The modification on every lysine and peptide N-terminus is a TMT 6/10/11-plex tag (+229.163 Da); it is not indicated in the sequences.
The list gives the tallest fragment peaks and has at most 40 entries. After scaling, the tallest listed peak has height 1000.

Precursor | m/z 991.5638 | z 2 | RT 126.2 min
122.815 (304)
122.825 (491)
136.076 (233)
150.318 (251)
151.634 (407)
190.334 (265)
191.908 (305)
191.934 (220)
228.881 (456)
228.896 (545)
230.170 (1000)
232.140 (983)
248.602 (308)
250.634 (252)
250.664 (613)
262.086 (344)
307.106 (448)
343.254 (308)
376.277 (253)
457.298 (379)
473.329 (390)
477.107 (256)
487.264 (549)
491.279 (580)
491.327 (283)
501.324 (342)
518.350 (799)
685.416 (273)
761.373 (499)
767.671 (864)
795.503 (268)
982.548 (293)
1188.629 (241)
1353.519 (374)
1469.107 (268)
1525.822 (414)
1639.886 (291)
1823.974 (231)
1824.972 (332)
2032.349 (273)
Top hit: LNPQIQIIGTGGITN(deam)GR (prob. 60%)
Measured neutral mass: 1981.113 Da
Matched peaks: {"230.170": "tag ion", "232.140": "y2", "1525.822": "y15", "457.298": "b2", "343.254": "b1", "982.548": "precursor-H2O^2", "1639.886": "y16", "795.503": "b5"}

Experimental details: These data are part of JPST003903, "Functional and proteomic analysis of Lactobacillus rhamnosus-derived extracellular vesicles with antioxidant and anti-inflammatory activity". Sample species: Lacticaseibacillus rhamnosus. Vesicles lysed in 8 M urea, reduced with DTT, alkylated with iodoacetamide, trypsin digested, C18 desalted, TMT 6-plex labelled and pooled; nano-LC on PepMap C18 50 cm, 180 min gradient, Orbitrap Exploris 480. Protein cleavage by trypsin. The technique used to fragment the peptides was HCD.